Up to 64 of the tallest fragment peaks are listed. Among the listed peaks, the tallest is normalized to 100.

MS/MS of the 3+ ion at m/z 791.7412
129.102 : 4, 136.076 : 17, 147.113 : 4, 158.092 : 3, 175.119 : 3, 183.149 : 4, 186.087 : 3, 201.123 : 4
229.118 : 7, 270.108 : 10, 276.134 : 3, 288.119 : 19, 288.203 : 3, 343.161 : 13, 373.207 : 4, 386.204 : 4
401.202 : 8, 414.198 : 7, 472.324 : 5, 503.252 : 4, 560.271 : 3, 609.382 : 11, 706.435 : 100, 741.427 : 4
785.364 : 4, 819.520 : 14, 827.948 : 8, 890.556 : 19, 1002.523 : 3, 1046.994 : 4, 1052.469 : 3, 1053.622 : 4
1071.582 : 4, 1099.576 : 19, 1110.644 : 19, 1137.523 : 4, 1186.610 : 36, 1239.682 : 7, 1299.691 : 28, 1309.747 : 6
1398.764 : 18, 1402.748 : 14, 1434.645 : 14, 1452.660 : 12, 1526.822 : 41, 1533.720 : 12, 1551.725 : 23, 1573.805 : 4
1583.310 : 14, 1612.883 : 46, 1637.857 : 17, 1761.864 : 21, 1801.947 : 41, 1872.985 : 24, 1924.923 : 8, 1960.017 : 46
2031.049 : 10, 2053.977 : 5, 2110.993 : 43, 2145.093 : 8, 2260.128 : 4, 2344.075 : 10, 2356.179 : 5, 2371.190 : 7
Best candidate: LDNASAFQGAVISPHYDS(fo)LLVK
Conf.: 75%
Close rivals: another sequence or form (25%)
What each peak is: y1 at 147.113, y8 at 1002.523, y9 at 1099.576, y10 at 1186.610, y11 at 1299.691, y12 at 1398.764, y14 at 1526.822, y15++ at 827.948, y16 at 1801.947, y17 at 1872.985, y18 at 1960.017, y19 at 2031.049, y20 at 2145.093, y21 at 2260.128, b2 at 229.118, b3 at 343.161, b4 at 414.198, y1-H2O at 129.102, y15-NH3 at 1637.857, b20-NH3 at 2110.993, a2 at 201.123, a4 at 386.204, NA-CO internal at 158.092, NA internal at 186.087, FQ internal at 276.134, Imm-Y at 136.076

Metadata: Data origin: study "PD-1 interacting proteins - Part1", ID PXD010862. The sample originates from Mus musculus. Sample conditions: material: CD4+ effector T cells; extract: Strep-Tactin affinity purification of PD-1 complexes. The digesting enzyme was trypsin. Instrument used: Orbitrap Fusion Lumos. Peaks come from MaxQuant's processed lists, in which most multiply charged fragments are given as 1+.